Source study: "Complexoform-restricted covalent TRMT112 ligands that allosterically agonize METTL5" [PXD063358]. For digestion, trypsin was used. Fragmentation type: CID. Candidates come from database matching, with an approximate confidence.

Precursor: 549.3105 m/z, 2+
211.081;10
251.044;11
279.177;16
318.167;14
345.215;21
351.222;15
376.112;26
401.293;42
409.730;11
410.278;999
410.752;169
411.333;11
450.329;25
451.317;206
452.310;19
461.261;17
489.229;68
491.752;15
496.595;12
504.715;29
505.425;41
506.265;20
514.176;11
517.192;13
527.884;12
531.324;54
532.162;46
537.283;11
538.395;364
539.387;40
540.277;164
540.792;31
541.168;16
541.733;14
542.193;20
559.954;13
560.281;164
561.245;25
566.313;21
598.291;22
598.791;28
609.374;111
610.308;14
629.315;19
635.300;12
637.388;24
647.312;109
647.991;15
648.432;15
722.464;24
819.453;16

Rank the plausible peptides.
DYPLASK[+304.2071], probability 98%

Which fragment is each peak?
ion	m/z
y5 2+	410.278
y1	451.317
b5	560.281
y3	609.374
b6	647.312
b4	489.229
prec-NH3 2+	540.792
y4	722.464
b6-H2O	629.315

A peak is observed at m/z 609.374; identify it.
m/z 609.374 is labelled y3, which refers to the last 3 residues (ASK), charge 1+.

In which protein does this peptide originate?
Inosine-5'-monophosphate dehydrogenase 1 (IMPDH1, P20839), residues 232 to 238; the same sequence is also encoded elsewhere (other genes: 1).

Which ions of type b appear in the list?
b4, b5 and b6.